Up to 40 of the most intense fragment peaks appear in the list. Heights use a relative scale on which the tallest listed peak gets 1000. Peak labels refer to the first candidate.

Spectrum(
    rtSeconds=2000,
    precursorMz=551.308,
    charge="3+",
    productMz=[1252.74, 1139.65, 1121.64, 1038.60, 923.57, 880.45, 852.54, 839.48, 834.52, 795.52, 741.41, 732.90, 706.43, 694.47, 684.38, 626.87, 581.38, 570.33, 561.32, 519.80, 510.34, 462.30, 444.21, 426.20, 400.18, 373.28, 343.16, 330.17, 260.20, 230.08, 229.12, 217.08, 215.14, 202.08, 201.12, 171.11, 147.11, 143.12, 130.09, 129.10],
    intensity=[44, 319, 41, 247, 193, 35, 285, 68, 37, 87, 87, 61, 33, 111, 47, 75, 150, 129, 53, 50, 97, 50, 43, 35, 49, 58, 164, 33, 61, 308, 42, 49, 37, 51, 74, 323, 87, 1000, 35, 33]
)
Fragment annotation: y_1-18 at 129.10, y_1-17 at 130.09, a_2 at 143.12, y_1 at 147.11, b_2 at 171.11, internal-DL-28 at 201.12, internal-ND-28 at 202.08, internal-LT at 215.14, internal-TD at 217.08, internal-DL at 229.12, internal-ND at 230.08, y_2 at 260.20, internal-DLT at 330.17, internal-NDL at 343.16, y_3 at 373.28, b_4 at 400.18, internal-NDLT at 444.21, y_9(2+) at 462.30, y_4 at 510.34, y_10(2+) at 519.80, y_11-18(2+) at 561.32, y_11(2+) at 570.33, y_5 at 581.38, y_12(2+) at 626.87, y_13(2+) at 684.38, y_6 at 694.47, y_14-17(2+) at 732.90, y_14(2+) at 741.41, y_7 at 795.52, y_8-18 at 834.52, y_8 at 852.54, y_9 at 923.57, y_10 at 1038.60, y_11-18 at 1121.64, y_11 at 1139.65, y_12 at 1252.74
Best candidate: AVNDLTDAGTLAHLLK
Certainty: 0.99
Alternative assignments: none
Elemental formula: C72H122N20O24
Share of listed intensity explained: 96%
Bond coverage: 14 of 15
Source protein: Glyceraldehyde-3-phosphate dehydrogenase (SAMN02745219_00963, A0A1M6DLS5)
Observed mass: 1650.902 Da
Specificity: one end was not made by the enzyme
Residues whose order the peaks leave open: A1-V2

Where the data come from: Sample organism: Desulfofundulus sp. TPOSR. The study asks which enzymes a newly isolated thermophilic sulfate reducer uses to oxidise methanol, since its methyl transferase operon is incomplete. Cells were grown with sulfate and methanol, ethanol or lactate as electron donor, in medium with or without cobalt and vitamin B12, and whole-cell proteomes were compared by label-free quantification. Conditions of this sample: strain: TPOSR (DSM 110707); genome: GCF_011393055.1; material: cells; treatment: methanol (20 mM) as electron donor; time: mid-exponential phase. The proteins had been digested by trypsin. Note that the data were acquired on Orbitrap Exploris 480 with HCD fragmentation.